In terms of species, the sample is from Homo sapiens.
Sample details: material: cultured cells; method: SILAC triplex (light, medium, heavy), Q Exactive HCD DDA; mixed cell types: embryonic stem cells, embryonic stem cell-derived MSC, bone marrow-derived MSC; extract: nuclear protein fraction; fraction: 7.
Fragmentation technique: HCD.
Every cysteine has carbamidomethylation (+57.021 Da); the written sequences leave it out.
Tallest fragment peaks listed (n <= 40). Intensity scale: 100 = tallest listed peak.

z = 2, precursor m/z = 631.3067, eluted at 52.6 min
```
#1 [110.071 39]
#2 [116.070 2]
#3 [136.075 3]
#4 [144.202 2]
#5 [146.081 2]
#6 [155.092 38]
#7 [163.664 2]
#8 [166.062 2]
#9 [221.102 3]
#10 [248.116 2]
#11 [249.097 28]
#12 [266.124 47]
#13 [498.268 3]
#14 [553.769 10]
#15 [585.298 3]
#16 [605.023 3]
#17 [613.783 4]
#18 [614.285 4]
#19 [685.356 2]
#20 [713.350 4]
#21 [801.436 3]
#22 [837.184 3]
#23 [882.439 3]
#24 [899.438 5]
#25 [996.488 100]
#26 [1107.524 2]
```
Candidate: HQPWQSPERP (confidence 99%)
Modified residues: none; Calculated monoisotopic mass: 1260.6000 Da; Precursor mass error: -0.9 ppm; Species: Homo sapiens; Order not shown by the fragments: H1-Q2, P7-R9
Fragment annotation: 110.071 (immonium H), 116.070 (y1), 248.116 (b2-H2O), 249.097 (b2-NH3), 266.124 (b2), 498.268 (y4), 553.769 (y9-H2O²⁺), 585.298 (y5), 713.350 (y6), 899.438 (y7), 996.488 (y8), 1107.524 (y9-NH3)